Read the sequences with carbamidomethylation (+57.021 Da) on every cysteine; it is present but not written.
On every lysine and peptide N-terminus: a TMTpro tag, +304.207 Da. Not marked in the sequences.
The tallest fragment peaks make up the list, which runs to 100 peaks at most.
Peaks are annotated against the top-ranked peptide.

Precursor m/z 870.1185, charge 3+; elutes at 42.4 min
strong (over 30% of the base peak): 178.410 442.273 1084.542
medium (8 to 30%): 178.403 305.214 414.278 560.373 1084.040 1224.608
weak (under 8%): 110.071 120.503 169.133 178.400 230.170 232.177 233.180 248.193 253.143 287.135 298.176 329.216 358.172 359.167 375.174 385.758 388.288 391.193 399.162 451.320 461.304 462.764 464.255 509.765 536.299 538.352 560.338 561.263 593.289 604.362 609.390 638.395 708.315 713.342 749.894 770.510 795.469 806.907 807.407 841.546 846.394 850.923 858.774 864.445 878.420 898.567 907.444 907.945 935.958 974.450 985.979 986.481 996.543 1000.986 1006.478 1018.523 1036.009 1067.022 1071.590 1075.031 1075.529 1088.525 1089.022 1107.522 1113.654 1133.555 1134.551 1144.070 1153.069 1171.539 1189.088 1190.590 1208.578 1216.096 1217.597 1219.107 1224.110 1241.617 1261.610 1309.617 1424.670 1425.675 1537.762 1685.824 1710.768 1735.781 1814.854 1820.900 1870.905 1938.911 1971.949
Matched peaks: 110.071 (immonium H); 287.135 (TGQ internal); 298.176 (PVT internal); 305.214 (intact tag); 414.278 (a1); 442.273 (b1); 451.320 (y1); 462.764 (b6++); 536.299 (b7++); 538.352 (y2); 609.390 (y3); 638.395 (b3); 795.469 (y4); 806.907 (b11++); 807.407 (b11++ 13C); 864.445 (p-NH3+++); 907.444 (b13++); 985.979 (y14++); 996.543 (y6); 1036.009 (b15++); 1071.590 (b7); 1075.031 (y16-H2O++); 1075.529 (y16-NH3++); 1084.040 (y16++); 1084.542 (y16++ 13C); 1133.555 (y7); 1261.610 (y8); 1424.670 (y9); 1425.675 (y9 13C); 1537.762 (y10)
Possible identities:
1. HPVTGQFLYQDSNWASK, carrying a sodium ion in place of a proton (+21.982 Da) at an undetermined site	0.90

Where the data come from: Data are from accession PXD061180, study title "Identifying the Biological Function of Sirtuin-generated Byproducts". This one is from Homo sapiens. Sample conditions: strain: HCT116; material: cell lysate; extract: soluble fraction after 48-58 °C heat gradient; multiplexed treatments: water control, O-acetyl-ADP-ribose, ADP-ribose, nicotinamide, NAD, AMP (1 mM each). Peptides were produced with trypsin as the protease. Instrument = Orbitrap Fusion Lumos; fragmentation = HCD.